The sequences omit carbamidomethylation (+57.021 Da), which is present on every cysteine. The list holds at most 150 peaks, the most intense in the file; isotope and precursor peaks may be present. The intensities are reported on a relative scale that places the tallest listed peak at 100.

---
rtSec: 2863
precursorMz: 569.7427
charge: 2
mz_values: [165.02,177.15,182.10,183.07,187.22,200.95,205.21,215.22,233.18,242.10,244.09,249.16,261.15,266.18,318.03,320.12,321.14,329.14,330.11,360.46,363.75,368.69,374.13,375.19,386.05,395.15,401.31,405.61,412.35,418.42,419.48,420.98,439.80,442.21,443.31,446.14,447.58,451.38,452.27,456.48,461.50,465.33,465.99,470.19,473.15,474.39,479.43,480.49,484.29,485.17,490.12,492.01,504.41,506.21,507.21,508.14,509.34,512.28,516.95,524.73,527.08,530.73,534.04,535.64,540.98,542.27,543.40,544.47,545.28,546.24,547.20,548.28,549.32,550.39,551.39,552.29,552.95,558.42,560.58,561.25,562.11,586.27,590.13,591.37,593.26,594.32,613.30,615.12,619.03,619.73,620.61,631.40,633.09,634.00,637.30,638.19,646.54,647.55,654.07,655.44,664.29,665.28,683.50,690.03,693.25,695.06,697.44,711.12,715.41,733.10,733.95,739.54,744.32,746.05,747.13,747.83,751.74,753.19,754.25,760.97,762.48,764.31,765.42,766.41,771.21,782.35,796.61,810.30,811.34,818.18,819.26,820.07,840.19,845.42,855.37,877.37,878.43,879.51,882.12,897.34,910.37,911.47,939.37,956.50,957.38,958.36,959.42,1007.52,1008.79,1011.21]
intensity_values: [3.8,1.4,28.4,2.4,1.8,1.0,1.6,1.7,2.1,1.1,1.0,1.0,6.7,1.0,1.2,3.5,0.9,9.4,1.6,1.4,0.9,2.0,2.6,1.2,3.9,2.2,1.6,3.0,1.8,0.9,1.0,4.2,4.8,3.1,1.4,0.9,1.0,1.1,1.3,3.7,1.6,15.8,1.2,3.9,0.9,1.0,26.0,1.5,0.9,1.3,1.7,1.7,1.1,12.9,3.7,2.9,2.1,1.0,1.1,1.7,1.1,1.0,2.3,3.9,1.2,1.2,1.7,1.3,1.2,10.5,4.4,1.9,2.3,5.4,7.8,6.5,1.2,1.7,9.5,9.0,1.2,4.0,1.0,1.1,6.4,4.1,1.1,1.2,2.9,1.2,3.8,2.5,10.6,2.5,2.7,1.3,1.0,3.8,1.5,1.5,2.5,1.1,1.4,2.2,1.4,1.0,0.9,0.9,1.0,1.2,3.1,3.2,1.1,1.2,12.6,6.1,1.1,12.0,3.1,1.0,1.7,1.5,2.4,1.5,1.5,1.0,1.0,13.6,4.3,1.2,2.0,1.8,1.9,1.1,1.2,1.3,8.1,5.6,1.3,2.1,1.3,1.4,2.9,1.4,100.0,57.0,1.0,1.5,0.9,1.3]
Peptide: RYWSCGFY, almost certain
Monoisotopic mass: 1137.4702 Da
Bonds covered: 6 of 7
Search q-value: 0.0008
Order not fixed by the main ion series: R1-Y2
Interpreted peaks:
y(1): 182.10
b(2): 320.12
y(2): 329.14
y(3): 386.05
b(7)^2: 479.43
b(3): 506.21
b(3) M+1: 507.21
y(4): 546.24
y(4) M+1: 547.20
precursor-H2O^2: 560.58
b(4): 593.26
y(5): 633.09
y(5) M+1: 634.00
b(5): 753.19
b(5) M+1: 754.25
b(6): 810.30
b(6) M+1: 811.34
y(6): 819.26
b(7)-H2O: 939.37
b(7): 957.38
b(7) M+1: 958.36

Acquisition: This one is from Mus musculus. The sample: treatment: pulsed SILAC heavy lysine diet. Proteins were proteolysed with trypsin. Fragment ions were generated by CID. Fragment m/z values are accurate only to about 0.5.